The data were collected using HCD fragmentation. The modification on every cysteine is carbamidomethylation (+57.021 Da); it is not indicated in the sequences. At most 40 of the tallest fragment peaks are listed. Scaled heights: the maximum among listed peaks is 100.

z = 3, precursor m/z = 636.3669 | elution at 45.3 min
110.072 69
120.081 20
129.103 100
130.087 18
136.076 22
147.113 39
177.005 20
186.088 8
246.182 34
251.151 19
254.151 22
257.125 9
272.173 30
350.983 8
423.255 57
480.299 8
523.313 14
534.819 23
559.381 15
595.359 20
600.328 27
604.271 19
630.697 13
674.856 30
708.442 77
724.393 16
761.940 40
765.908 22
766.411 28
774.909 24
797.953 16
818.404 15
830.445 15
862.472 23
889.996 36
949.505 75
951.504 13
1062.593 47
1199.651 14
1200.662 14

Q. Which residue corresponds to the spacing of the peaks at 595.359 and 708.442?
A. The two peaks differ by 113.083; this matches leucine or isoleucine (L/I), residue mass 113.084.

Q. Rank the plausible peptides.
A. KNAAPILHLSGMDVTIVK (0.99)

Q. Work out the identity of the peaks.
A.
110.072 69 Imm-H
120.081 20 n/a
129.103 100 y1-18
130.087 18 y1-17
136.076 22 n/a
147.113 39 y1
177.005 20 n/a
186.088 8 internal NA
246.182 34 y2
251.151 19 internal LH
254.151 22 n/a
257.125 9 internal NAA
272.173 30 n/a
350.983 8 n/a
423.255 57 b8^2
480.299 8 n/a
523.313 14 b10^2
534.819 23 n/a
559.381 15 y5
595.359 20 b6
600.328 27 y11^2
604.271 19 n/a
630.697 13 prec-17^3
674.856 30 b13^2
708.442 77 b7
724.393 16 b14^2
761.940 40 y14^2
765.908 22 b15-18^2
766.411 28 b15-18^2 M+1
774.909 24 n/a
797.953 16 n/a
818.404 15 n/a
830.445 15 n/a
862.472 23 y8
889.996 36 y17^2
949.505 75 y9
951.504 13 n/a
1062.593 47 y10
1199.651 14 y11
1200.662 14 y11 M+1